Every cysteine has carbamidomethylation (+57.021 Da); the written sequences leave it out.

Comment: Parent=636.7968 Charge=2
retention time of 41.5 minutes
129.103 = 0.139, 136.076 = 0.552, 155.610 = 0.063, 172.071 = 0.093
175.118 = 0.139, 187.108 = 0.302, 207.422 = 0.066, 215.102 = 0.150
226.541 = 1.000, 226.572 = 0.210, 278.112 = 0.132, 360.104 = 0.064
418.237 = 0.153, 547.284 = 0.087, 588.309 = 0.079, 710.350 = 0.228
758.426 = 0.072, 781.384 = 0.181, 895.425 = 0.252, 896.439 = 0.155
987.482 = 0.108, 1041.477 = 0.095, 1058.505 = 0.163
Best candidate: DVYNAYETAAR, 99%
PTMs: none; Error: +0.6 ppm; Share of listed intensity explained: 51%; Bond coverage: 7 of 10; Measured neutral mass: 1271.579 Da
Fragment ions: 136.076 -> imm(Y), 175.118 -> y1, 187.108 -> a2, 215.102 -> b2, 278.112 -> internal YN, 418.237 -> y4, 547.284 -> y5, 710.350 -> y6, 781.384 -> y7, 895.425 -> y8, 1041.477 -> y9-NH3

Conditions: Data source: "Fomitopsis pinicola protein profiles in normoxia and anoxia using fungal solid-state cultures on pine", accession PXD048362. The biological source of the sample is Fomitopsis pinicola. Protease: trypsin. The mass spectrometer was Orbitrap Exploris 480.